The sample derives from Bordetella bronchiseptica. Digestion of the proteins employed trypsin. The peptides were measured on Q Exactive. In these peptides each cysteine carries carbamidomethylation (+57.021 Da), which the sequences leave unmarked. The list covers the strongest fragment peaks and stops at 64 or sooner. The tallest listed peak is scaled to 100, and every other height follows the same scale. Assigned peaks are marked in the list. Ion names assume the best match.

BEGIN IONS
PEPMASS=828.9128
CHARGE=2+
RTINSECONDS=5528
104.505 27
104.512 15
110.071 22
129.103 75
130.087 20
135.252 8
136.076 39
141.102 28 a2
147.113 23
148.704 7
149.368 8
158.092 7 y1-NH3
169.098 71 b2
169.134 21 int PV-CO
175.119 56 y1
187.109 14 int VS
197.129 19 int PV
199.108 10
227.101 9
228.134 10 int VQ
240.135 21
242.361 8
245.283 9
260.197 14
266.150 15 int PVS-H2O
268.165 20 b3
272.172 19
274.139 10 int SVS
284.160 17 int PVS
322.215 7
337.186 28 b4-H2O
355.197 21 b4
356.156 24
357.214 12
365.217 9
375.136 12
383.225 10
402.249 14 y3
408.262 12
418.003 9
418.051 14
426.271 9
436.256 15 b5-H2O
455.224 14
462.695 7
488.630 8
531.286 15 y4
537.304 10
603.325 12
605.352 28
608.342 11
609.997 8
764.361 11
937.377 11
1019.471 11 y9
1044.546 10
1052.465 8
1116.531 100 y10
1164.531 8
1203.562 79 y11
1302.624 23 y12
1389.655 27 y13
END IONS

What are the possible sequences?
APVSVSPNTSADEVQR, almost certain

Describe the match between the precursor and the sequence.
Calc. m/z 828.9130, error -0.3 ppm.

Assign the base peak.
The peak at m/z 1116.531 is the ion y10, which here means the last 10 residues (PNTSADEVQR), charge 1+.

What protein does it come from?
CBS domain protein (L490_1908, A0ABR4RDF1), residues 79 to 94.